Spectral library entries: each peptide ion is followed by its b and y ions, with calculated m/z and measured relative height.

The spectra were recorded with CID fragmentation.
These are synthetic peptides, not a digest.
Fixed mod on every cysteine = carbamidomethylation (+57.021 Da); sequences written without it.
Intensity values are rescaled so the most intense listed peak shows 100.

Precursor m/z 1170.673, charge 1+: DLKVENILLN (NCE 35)
357.213:2 (b3) | 456.282:6 (b4) |
585.324:8 (b5) | 699.367:5 (b6) |
812.451:34 (b7) | 814.467:2 (y7) |
925.535:39 (b8) | 942.562:4 (y8) |
1038.619:100 (b9) | 1055.646:12 (y9)

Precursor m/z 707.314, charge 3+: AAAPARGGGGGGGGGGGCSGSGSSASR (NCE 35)
214.119:2 (b3) | 262.151:5 (y2) |
333.188:4 (y3) | 382.208:1 (b5) |
420.220:15 (y4) | 469.234:4 (b13^2+) |
478.199:6 (y10^2+) | 497.744:8 (b14^2+) |
507.252:14 (y5) | 526.255:9 (b15^2+) |
535.220:4 (y12^2+) | 538.310:5 (b6) |
554.766:13 (b16^2+) | 564.274:44 (y6) |
583.276:13 (b17^2+) | 592.241:18 (y14^2+) |
595.331:2 (b7) | 620.752:9 (y15^2+) |
649.263:12 (y16^2+) | 651.306:18 (y7) |
652.353:11 (b8) | 663.292:49 (b18^2+) |
677.774:7 (y17^2+) | 735.319:14 (b20^2+) |
763.306:1 (y20^2+) | 766.395:4 (b10) |
778.835:23 (b21^2+) | 791.817:8 (y21^2+) |
795.359:46 (y9) | 807.345:7 (b22^2+) |
823.417:7 (b11) | 850.861:9 (b23^2+) |
869.867:5 (y22^2+) | 880.438:7 (b12) |
894.377:6 (b24^2+) | 905.386:1 (y23^2+) |
929.896:12 (b25^2+) | 937.460:9 (b13) |
953.912:100 (y24^2+) | 955.390:19 (y10) |
973.412:8 (b26^2+) | 989.431:17 (y25^2+) |
994.481:11 (b14) | 1012.411:11 (y11) |
1051.503:8 (b15) | 1069.433:8 (y12) |
1108.524:8 (b16) | 1126.454:3 (y13) |
1165.546:6 (b17) | 1183.476:2 (y14) |
1240.497:1 (y15) | 1325.576:1 (b18)

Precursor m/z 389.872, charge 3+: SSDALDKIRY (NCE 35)
175.071:8 (b2) | 182.081:9 (y1) |
290.098:4 (b3) | 361.135:2 (b4) |
404.240:3 (y6^2+) | 439.758:12 (y7^2+) |
451.266:2 (y3) | 493.767:1 (b9^2+) |
497.272:100 (y8^2+) | 540.788:39 (y9^2+)

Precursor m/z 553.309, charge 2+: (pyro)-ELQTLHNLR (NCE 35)
175.119:4 (y1) | 225.123:4 (b2) |
270.156:6 (y4^2+) | 288.203:9 (y2) |
326.698:2 (y5^2+) | 353.182:21 (b3) |
377.222:7 (y6^2+) | 402.246:41 (y3) |
409.711:2 (b7^2+) | 441.251:4 (y7^2+) |
454.230:28 (b4) | 539.305:100 (y4) |
567.314:3 (b5) | 652.389:35 (y5) |
704.373:17 (b6) | 753.437:30 (y6) |
818.416:8 (b7) | 931.500:7 (b8)

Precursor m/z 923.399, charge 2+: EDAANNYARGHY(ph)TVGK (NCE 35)
303.203:2 (y3) | 404.250:6 (y4) |
501.194:1 (b5) | 600.263:2 (b11^2+) |
615.237:1 (b6) | 616.285:1 (y10^2+) |
647.280:8 (y5) | 673.306:4 (y11^2+) |
721.778:5 (b12^2+) | 730.328:6 (y12^2+) |
765.846:9 (y13^2+) | 772.302:13 (b13^2+) |
778.300:2 (b7) | 784.339:4 (y6) |
801.365:100 (y14^2+) | 821.836:15 (b14^2+) |
841.360:32 (y7) | 849.337:3 (b8) |
850.347:24 (b15^2+) | 858.878:6 (y15^2+) |
997.461:4 (y8) | 1005.438:8 (b9) |
1062.460:2 (b10) | 1068.499:5 (y9) |
1199.519:10 (b11) | 1231.562:2 (y10) |
1345.605:3 (y11) | 1442.548:4 (b12) |
1543.596:2 (b13) | 1642.665:1 (b14)

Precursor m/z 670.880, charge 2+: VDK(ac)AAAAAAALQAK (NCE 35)
218.150:8 (y2) | 346.208:30 (y3) |
385.208:40 (b3) | 456.245:30 (b4) |
459.293:54 (y4) | 498.280:2 (b11^2+) |
527.282:45 (b5) | 530.330:64 (y5) |
563.833:41 (y12^2+) | 597.828:2 (b13^2+) |
598.320:59 (b6) | 601.367:79 (y6) |
621.346:4 (y13^2+) | 740.394:54 (b8) |
743.441:100 (y8) | 811.431:49 (b9) |
814.478:93 (y9) | 882.468:47 (b10) |
885.515:97 (y10) | 956.552:61 (y11) |
995.552:52 (b11) | 1123.611:16 (b12) |
1126.658:2 (y12) | 1194.648:13 (b13)

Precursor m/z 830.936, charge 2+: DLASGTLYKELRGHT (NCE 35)
300.155:2 (b3) | 314.146:3 (y3) |
387.187:2 (b4) | 470.247:8 (y4) |
502.270:1 (y8^2+) | 545.257:4 (b6) |
558.812:2 (y9^2+) | 583.331:27 (y5) |
596.316:1 (b11^2+) | 609.336:3 (y10^2+) |
637.846:9 (y11^2+) | 658.341:5 (b7) |
674.367:4 (b12^2+) | 681.362:25 (y12^2+) |
702.878:1 (b13^2+) | 712.374:30 (y6) |
716.881:27 (y13^2+) | 771.407:100 (b14^2+) |
773.423:41 (y14^2+) | 840.469:24 (y7) |
949.499:2 (b9) | 1003.532:44 (y8) |
1078.542:16 (b10) | 1116.616:19 (y9) |
1191.626:5 (b11) | 1217.664:6 (y10) |
1274.685:8 (y11) | 1347.727:9 (b12) |
1361.717:8 (y12) | 1404.748:5 (b13) |
1432.754:3 (y13)